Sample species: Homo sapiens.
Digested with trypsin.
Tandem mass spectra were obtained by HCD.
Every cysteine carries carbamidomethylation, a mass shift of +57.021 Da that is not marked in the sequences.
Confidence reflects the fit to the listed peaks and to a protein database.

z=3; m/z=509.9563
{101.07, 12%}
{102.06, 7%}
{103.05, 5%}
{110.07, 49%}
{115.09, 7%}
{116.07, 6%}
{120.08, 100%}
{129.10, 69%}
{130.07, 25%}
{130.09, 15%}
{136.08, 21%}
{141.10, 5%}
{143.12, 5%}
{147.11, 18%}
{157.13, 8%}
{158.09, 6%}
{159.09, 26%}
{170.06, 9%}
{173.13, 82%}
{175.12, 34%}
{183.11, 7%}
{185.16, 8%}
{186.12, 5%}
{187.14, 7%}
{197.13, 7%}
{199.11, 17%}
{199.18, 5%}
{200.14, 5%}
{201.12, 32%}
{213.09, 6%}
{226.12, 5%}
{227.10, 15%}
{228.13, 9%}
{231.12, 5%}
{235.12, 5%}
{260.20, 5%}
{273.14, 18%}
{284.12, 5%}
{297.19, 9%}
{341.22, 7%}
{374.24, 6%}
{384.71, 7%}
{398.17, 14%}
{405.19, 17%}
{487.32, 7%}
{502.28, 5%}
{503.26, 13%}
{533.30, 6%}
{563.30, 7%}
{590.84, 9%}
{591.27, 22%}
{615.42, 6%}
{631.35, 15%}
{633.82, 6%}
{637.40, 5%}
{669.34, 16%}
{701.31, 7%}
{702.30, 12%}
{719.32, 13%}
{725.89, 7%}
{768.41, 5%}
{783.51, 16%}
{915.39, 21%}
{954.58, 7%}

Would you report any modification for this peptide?
No, none to report.

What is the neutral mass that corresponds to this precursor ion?
1526.847 Da, calculated as (m/z − 1.00728) × 3.

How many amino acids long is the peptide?
Residues: 14.

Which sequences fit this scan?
{"SLFPEGNPAKINLK": 0.99}

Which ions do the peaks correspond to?
102.06 imm(E), 120.08 imm(F), 129.10 y1-H2O, 130.09 y1-NH3, 147.11 y1, 173.13 a2, 183.11 b2-H2O, 201.12 b2, 260.20 y2, 284.12 internal PEG, 297.19 internal PAK, 341.22 internal INL, 374.24 y3, 398.17 internal PEGN, 487.32 y4, 533.30 y10-H2O²⁺, 590.84 y11²⁺, 615.42 y5, 637.40 internal PAKINL, 783.51 y7, 954.58 y9

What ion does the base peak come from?
The peak at m/z 120.08 is assigned to imm(F), which represents the immonium ion of phenylalanine.